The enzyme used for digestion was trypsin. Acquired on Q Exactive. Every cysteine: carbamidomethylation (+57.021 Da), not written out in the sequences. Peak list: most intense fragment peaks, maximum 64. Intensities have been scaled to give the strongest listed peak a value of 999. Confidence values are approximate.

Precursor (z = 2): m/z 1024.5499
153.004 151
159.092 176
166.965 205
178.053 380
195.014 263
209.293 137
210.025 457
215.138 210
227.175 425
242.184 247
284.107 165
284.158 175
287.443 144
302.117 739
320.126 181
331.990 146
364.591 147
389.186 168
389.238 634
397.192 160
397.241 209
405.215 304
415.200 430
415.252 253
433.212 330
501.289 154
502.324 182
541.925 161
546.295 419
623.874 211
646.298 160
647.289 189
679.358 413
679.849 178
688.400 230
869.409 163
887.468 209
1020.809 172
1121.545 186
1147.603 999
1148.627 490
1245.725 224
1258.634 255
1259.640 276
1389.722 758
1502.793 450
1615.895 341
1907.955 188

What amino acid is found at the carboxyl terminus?
Leucine or isoleucine (L/I)

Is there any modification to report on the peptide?
Negative.

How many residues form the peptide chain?
A total of 17 residues.

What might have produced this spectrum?
MSTLLINQPQYAWLKEL [99%]

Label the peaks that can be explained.
159.09  imm. W
215.14  internal TL
227.18  internal LL
242.18  internal LK
302.12  b3-H2O
320.13  b3
389.24  y3
405.22  a4
415.20  b4-H2O
415.25  internal STLL
433.21  b4
502.32  y4
546.30  b5
646.30  internal PQYAW
688.40  y5
1147.60  y9
1258.63  y10-NH3
1259.64  y10-NH3+i
1389.72  y11
1502.79  y12
1615.90  y13

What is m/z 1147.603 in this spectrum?
You are looking at y9 at m/z 1147.603, which corresponds to the last 9 residues (PQYAWLKEL), charge 1+.